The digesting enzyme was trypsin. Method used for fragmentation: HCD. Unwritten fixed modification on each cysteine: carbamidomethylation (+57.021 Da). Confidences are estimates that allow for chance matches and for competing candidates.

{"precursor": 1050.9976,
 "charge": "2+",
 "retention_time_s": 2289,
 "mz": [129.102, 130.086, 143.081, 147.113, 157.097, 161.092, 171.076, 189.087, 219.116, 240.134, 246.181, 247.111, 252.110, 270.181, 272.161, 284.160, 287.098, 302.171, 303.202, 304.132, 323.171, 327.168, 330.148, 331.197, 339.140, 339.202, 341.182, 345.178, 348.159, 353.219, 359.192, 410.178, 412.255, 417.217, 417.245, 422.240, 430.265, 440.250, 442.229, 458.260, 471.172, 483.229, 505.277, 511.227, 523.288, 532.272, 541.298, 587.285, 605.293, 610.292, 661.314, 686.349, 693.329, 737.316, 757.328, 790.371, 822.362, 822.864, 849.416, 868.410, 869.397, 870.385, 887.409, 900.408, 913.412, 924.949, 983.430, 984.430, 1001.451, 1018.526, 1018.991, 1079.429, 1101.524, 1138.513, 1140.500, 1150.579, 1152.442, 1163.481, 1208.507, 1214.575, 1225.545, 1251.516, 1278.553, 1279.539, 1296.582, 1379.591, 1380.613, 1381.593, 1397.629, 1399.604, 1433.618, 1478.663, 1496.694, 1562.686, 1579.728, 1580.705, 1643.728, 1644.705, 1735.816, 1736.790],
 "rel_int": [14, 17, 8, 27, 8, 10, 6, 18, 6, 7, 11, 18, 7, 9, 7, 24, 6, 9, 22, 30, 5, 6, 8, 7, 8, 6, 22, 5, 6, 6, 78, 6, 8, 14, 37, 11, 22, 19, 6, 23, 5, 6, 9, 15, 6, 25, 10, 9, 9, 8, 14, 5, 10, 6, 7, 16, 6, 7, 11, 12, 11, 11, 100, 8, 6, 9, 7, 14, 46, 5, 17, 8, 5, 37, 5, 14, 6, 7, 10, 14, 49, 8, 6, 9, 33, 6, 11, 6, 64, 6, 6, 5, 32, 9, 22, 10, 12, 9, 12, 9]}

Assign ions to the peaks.
147.113: y(1) +K, 246.181: y(2) +V, 303.202: y(3) +G, 417.245: y(4) +N, 532.272: y(5) +D, 661.314: y(6) +E, 887.409: y(8) +PE, 1001.451: y(9) +N, 1138.513: y(10) +H, 1225.545: y(11) +S, 1296.582: y(12) +A, 1397.629: y(13) +T, 1496.694: y(14) +V, 1643.728: y(15) +M(ox), 822.362: y(15)^2+, 900.408: y(17)^2+ +GV, 189.087: b(2) +ST, 302.171: b(3) +I, 359.192: b(4) +G, 458.260: b(5) +V, 605.293: b(6) +M(ox), 1214.575: b(12), 129.102: y(1)-H2O, 130.086: y(1)-NH3, 869.397: y(8)-H2O, 870.385: y(8)-NH3, 984.430: y(9)-NH3, 1208.507: y(11)-NH3, 1380.613: y(13)-NH3, 1579.728: y(15)-CH4SO, 790.371: y(15)-CH4SO^2+, 1735.816: y(17)-CH4SO, 868.410: y(17)-CH4SO^2+, 171.076: b(2)-H2O, 284.160: b(3)-H2O, 341.182: b(4)-H2O, 440.250: b(5)-H2O, 541.298: b(6)-CH4SO, 587.285: b(6)-H2O, 686.349: b(7)-H2O, 1150.579: b(12)-CH4SO, 161.092: a(2), 331.197: a(4), 430.265: a(5), 1018.991: parent-CH4SO^2+, 157.097: int(GV), 219.116: int(VM(ox)-CO), 247.111: int(VM(ox)), 252.110: int(HN), 270.181: int(IGV), 272.161: int(TIG), 287.098: int(DNG), 304.132: int(GVM(ox)), 330.148: int(M(ox)VT-H2O), 339.140: int(SHN), 348.159: int(M(ox)VT), 410.178: int(ASHN), 417.217: int(IGVM(ox)), 471.172: int(PEED), 822.864: y(15)^2+ isotope

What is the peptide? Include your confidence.
STIGVM(ox)VTASHNPEEDNGVK, 0.99

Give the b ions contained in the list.
b2, b3, b4, b5, b6 and b12.

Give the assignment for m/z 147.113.
That peak, m/z 147.113, is y(1): the last residue (K), charge 1+.